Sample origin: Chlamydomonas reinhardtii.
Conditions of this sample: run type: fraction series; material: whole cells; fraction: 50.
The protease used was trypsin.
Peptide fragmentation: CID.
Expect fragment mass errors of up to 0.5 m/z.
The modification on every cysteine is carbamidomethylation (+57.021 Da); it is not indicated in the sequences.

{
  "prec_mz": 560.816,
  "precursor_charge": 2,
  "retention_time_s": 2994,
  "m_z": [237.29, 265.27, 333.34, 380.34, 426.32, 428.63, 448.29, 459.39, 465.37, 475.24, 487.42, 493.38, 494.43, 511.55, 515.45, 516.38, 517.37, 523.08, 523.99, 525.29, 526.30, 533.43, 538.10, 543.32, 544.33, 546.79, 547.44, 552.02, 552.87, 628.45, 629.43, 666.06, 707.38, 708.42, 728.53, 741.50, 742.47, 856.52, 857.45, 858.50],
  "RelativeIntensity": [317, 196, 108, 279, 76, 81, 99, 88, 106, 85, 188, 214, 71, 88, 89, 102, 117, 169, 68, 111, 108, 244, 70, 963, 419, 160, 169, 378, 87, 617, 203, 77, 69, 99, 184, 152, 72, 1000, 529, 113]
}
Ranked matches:
1. TYDLPALLSK: probable, 90%
Modified residues: none | Elemental formula: C52H85N11O16 | Protein's organism: Chlamydomonas reinhardtii | Order not fixed by the main ion series: T1-Y2, P5-K10
Labelled peaks:
a(2)+	237.29
b(2)+	265.27
b(3)+	380.34
a(4)+	465.37
b(4)-H2O+	475.24
b(4)+	493.38
b(4)+ 13C	494.43
prec-H2O++	552.02
y(6)+	628.45
y(6)+ 13C	629.43
y(7)+	741.50
y(7)+ 13C	742.47
y(8)+	856.52
y(8)+ 13C	857.45